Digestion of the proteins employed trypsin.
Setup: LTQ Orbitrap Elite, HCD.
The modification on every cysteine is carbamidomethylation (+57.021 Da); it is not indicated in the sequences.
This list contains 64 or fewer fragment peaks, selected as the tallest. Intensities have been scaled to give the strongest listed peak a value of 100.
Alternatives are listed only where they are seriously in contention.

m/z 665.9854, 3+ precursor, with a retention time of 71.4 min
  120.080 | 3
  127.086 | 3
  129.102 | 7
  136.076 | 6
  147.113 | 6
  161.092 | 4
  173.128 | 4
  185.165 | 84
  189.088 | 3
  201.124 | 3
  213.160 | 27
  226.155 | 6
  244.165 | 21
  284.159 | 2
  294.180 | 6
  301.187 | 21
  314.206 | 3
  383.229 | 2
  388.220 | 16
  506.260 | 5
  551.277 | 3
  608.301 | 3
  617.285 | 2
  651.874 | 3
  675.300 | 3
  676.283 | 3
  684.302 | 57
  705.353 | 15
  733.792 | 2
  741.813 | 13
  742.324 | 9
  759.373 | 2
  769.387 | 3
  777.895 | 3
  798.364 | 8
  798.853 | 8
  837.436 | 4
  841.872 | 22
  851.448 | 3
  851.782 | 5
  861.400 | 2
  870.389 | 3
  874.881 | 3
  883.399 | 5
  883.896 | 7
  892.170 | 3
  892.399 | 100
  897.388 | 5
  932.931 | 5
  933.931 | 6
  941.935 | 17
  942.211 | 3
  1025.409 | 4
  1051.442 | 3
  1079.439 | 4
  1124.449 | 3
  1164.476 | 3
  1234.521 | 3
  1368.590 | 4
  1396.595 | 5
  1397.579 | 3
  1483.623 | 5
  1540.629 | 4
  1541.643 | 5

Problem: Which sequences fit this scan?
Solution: IVTSLDWRCCPGYSGPK - 99%

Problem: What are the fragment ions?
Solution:
y1 +K	147.113
y2 +P	244.165
y3 +G	301.187
y4 +S	388.220
y5 +Y	551.277
y6 +G	608.301
y7 +P	705.353
y9 +CC	1025.409
y11++ +WR	684.302
y12++ +D	741.813
y13++ +L	798.364
y14++ +S	841.872
y15++ +T	892.399
y16++ +V	941.935
b2 +IV	213.160
b3 +T	314.206
y1-H2O	129.102
y2-H2O	226.155
y3-NH3	284.159
y10-NH3	1164.476
y11-H2O++	675.300
y15-H2O++	883.399
y15-NH3++	883.896
y16-H2O++	932.931
b4-H2O	383.229
a2	185.165
int. TS-CO	161.092
int. VT-CO	173.128
int. TS	189.088
int. VT	201.124
immonium Y	136.076

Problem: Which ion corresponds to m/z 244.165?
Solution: That peak, m/z 244.165, is y2: the last 2 residues (PK), charge 1+.